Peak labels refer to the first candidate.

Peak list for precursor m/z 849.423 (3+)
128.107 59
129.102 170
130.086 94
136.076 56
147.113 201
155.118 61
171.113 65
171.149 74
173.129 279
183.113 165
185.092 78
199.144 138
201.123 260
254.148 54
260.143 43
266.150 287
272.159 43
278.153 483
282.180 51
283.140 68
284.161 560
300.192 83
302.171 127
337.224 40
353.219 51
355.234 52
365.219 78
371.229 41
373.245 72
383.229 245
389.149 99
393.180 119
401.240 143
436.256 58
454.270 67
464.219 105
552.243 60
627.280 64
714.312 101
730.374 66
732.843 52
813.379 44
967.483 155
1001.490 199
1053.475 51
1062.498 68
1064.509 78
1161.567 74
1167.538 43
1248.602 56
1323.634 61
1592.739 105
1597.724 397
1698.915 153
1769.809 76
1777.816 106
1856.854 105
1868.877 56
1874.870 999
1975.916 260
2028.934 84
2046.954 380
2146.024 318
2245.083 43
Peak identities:
147.113 y1 +K
278.153 y2 +M
393.180 y3 +D
464.219 y4 +A
627.280 y5 +Y
714.312 y6 +S
813.379 y7 +V
1167.538 y10 +PQE
1323.634 y11 +R
1592.739 y14 +GPD
1777.816 y16 +GQ
1874.870 y17 +P
1975.916 y18 +T
2046.954 y19 +A
2146.024 y20 +V
2245.083 y21 +V
201.123 b2 +VT
302.171 b3 +T
401.240 b4 +V
129.102 y1-H2O
130.086 y1-NH3
260.143 y2-H2O
1856.854 y17-H2O
2028.934 y19-H2O
1064.509 y20-H2O++
183.113 b2-H2O
284.161 b3-H2O
383.229 b4-H2O
730.374 b15-NH3++
173.129 a2
373.245 a4
171.113 internal VA
171.149 internal VV-CO
199.144 internal VV
254.148 internal VAT-H2O
272.159 internal VAT
282.180 internal TVV-H2O
283.140 internal PGQ
300.192 internal TVV
371.229 internal TVVA
552.243 internal PGQGPD
136.076 immonium Y
Putative peptide: VTTVVATPGQGPDRPQEVSYADMK
Conf.: high
Next best: none found
PTMs: none; Matched intensity: 75%; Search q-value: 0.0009; Neutral mass: 2545.247 Da

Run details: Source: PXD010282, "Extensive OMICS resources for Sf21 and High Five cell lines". The study covers Spodoptera frugiperda and Trichoplusia ni. Recorded for this sample: strain: Sf21; material: cells; extract: tryptic peptides, high pH reversed-phase prefractionated; method: MaxQuant Andromeda peak list, HCD FTMS. Digestion enzyme: trypsin. Where isotope peaks gave a fragment's charge, it was converted to its singly charged m/z.